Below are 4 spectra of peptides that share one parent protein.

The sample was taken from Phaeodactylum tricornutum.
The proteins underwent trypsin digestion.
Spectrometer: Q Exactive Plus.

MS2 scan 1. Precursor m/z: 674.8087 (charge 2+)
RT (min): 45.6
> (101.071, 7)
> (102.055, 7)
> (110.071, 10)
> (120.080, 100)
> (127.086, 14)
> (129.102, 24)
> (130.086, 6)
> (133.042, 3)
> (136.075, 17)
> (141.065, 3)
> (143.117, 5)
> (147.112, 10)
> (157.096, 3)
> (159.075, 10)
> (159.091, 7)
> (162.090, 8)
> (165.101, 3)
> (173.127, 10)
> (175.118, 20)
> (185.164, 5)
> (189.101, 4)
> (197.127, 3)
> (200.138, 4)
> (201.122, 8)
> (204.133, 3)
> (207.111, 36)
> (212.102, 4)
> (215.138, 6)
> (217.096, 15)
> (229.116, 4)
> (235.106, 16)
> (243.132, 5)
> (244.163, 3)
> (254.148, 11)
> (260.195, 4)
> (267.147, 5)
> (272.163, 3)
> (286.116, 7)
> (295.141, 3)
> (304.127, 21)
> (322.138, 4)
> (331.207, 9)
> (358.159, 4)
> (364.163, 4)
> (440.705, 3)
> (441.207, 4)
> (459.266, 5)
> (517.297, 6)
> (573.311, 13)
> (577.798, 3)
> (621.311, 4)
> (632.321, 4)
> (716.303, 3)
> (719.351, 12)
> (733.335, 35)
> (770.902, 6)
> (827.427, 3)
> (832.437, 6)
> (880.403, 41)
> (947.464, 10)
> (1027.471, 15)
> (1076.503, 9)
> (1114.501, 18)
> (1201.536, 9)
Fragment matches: 175.12 = y1, 331.21 = y3, 459.27 = y4, 573.31 = y5, 733.34 = y6, 880.40 = y7, 440.71 = y7^2, 1027.47 = y8, 1114.50 = y9, 1201.54 = y10, 235.11 = b2, 322.14 = b3, 716.30 = y6-17, 217.10 = b2-18, 304.13 = b3-18, 207.11 = a2, 129.10 = int. GV-28, 157.10 = int. GV, 267.15 = int. FF-28, 295.14 = int. FF, 101.07 = Imm-Q, 120.08 = Imm-F, 133.04 = Imm-C(cam), 441.21 = y7^2+i
Possible identities:
#1 FSSFFC[+57.0215]NQGVR [0.99]

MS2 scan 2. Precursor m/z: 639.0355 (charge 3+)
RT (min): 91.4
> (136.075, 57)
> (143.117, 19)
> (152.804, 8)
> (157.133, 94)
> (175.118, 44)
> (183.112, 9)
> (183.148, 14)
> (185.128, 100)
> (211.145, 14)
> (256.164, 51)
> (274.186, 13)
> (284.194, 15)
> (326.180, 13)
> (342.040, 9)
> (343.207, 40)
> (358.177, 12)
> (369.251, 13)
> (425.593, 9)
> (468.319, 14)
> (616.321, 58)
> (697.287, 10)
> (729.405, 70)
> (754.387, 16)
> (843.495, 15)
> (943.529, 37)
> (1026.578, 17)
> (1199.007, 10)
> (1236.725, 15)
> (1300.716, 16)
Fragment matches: 175.12 = y1, 343.21 = y3, 616.32 = y5, 729.41 = y6, 943.53 = y8, 1300.72 = y11, 185.13 = b2, 256.16 = b3, 369.25 = b4, 468.32 = b5, 326.18 = y3-17, 1026.58 = y9-64, 157.13 = a2, 183.15 = int. PL-28, 211.15 = int. PL, 284.19 = int. AIV, 358.18 = int. PLM[+15.9949]
Possible identities:
#1 AIAIVFPLM[+15.9949]TLLC[+57.0215]IPAR [0.99]

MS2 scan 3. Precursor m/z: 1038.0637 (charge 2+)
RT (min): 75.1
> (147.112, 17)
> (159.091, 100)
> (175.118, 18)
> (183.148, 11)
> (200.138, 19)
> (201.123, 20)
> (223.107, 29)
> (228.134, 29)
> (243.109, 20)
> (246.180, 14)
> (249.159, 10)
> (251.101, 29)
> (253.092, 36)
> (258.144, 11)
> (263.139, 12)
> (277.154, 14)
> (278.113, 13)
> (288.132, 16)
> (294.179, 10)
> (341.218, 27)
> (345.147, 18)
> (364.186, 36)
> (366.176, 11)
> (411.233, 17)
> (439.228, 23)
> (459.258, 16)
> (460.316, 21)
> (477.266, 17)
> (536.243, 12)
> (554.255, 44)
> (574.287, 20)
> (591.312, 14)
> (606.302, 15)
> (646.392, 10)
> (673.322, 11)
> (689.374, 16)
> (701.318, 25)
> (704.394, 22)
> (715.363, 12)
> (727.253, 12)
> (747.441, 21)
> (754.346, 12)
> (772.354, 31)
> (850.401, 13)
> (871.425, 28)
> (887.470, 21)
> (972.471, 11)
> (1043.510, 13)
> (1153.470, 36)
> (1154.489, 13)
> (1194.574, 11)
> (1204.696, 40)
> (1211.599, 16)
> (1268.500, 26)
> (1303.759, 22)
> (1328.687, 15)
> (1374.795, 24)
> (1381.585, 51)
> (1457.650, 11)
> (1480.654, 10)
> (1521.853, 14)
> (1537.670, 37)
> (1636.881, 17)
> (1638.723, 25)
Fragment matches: 147.11 = y1, 246.18 = y2, 460.32 = y4, 646.39 = y5, 747.44 = y6, 1204.70 = y11, 1303.76 = y12, 1374.80 = y13, 1521.85 = y14, 1636.88 = y15, 887.47 = y16^2, 439.23 = b4, 554.26 = b5, 701.32 = b6, 772.35 = b7, 871.43 = b8, 972.47 = b9, 1043.51 = b10, 1328.69 = b13, 715.36 = b14^2, 536.24 = b5-18, 754.35 = b7-18, 1211.60 = b12-18, 606.30 = b12-18^2, 411.23 = a4, 673.32 = a6, 201.12 = int. SI, 253.09 = int. HD, 258.14 = int. ASV, 288.13 = int. TW, 366.18 = int. IHD, 159.09 = Imm-W
Possible identities:
#1 TSIHDFAVTASVVTWTLVK [0.99]

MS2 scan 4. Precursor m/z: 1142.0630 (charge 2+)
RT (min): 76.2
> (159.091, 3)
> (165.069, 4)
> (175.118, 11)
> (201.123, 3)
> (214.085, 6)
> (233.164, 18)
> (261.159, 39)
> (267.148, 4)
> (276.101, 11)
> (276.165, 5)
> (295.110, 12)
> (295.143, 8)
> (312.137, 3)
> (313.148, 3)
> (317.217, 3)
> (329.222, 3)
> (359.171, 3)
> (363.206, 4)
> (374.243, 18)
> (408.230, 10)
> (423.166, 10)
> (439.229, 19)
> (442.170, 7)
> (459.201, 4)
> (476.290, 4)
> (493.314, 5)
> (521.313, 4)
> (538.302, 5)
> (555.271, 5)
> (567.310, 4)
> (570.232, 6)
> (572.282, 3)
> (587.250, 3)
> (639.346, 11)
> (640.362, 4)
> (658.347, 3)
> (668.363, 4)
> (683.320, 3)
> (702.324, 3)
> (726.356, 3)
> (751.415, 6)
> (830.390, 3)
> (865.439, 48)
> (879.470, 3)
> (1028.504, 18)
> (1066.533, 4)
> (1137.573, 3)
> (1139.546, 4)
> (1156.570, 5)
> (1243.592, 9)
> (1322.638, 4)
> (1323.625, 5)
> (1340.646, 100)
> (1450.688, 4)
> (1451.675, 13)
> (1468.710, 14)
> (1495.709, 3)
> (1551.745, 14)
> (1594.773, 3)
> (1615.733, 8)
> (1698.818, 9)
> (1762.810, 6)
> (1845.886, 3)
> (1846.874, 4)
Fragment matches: 175.12 = y1, 276.17 = y2, 439.23 = y3, 538.30 = y4, 639.35 = y5, 865.44 = y7, 1028.50 = y8, 1156.57 = y9, 1243.59 = y10, 1340.65 = y11, 1468.71 = y12, 1615.73 = y13, 1762.81 = y14, 261.16 = b2, 374.24 = b3, 521.31 = b4, 1322.64 = y11-18, 1323.63 = y11-17, 1450.69 = y12-18, 1451.68 = y12-17, 1551.75 = y13-64, 1698.82 = y14-64, 1845.89 = y15-64, 751.42 = b6-64, 879.47 = b7-64, 233.16 = a2, 493.31 = a4, 201.12 = int. TV, 267.15 = int. FF-28, 276.10 = int. M[+15.9949]Q, 295.11 = int. FM[+15.9949], 295.14 = int. FF, 313.15 = int. QPS, 408.23 = int. LFF, 423.17 = int. FM[+15.9949]Q, 1846.87 = y15-64+i
Possible identities:
#1 FLLFFM[+15.9949]QPSQYPETVYTR [0.99]

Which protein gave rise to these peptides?
Solute carrier protein 4 family (ptSLC4-1, L8B0B5).

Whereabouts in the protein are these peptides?
FSSFFCNQGVR (256-266), TSIHDFAVTASVVTWTLVK (267-285), FLLFFMQPSQYPETVYTR (487-504), AIAIVFPLMTLLCIPAR (533-549).

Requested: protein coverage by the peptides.
65 of 612 residues (11%).